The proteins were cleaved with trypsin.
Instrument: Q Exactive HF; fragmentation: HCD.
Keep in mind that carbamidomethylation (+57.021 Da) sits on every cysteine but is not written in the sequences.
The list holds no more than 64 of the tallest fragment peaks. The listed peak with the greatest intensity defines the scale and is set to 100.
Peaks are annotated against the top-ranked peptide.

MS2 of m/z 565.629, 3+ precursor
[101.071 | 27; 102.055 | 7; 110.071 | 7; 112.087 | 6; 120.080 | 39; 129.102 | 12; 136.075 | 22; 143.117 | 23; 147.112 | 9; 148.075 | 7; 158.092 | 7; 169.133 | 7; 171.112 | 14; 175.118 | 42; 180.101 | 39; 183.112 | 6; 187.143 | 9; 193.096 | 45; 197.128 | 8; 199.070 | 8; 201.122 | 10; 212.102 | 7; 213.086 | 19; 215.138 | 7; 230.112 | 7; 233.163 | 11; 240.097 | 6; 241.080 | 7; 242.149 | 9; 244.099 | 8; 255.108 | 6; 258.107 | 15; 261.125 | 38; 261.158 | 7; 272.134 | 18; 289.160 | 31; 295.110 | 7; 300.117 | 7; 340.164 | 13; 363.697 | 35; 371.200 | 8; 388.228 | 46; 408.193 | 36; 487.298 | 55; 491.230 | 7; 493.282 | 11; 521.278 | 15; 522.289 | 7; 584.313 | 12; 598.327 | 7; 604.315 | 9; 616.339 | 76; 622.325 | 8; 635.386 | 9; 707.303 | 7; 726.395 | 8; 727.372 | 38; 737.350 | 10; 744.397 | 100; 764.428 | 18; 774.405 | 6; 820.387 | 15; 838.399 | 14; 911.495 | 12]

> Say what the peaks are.
* 175.118 = y1 +R
* 289.160 = y2 +N
* 388.228 = y3 +V
* 487.298 = y4 +V
* 616.339 = y5 +E
* 744.397 = y6 +Q
* 261.125 = b2 +LM(ox)
* 408.193 = b3 +F
* 521.278 = b4 +I
* 622.325 = b5 +T
* 737.350 = b6 +D
* 838.399 = b7 +T
* 158.092 = y1-NH3
* 272.134 = y2-NH3
* 371.200 = y3-NH3
* 598.327 = y5-H2O
* 727.372 = y6-NH3
* 363.697 = y6-H2O 2+
* 197.128 = b2-CH4SO
* 604.315 = b5-H2O
* 774.405 = b7-CH4SO
* 820.387 = b7-H2O
* 493.282 = a4
* 187.143 = internal IT-CO
* 215.138 = internal IT
* 230.112 = internal QE-CO
* 233.163 = internal FI-CO
* 240.097 = internal QE-H2O
* 242.149 = internal IQ
* 258.107 = internal QE
* 261.158 = internal FI
* 295.110 = internal M(ox)F
* 101.071 = Q immonium
* 102.055 = E immonium
* 112.087 = R-NH3 immonium
* 120.080 = F immonium

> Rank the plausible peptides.
LM(ox)FITDTIQEVVNR
How sure: secure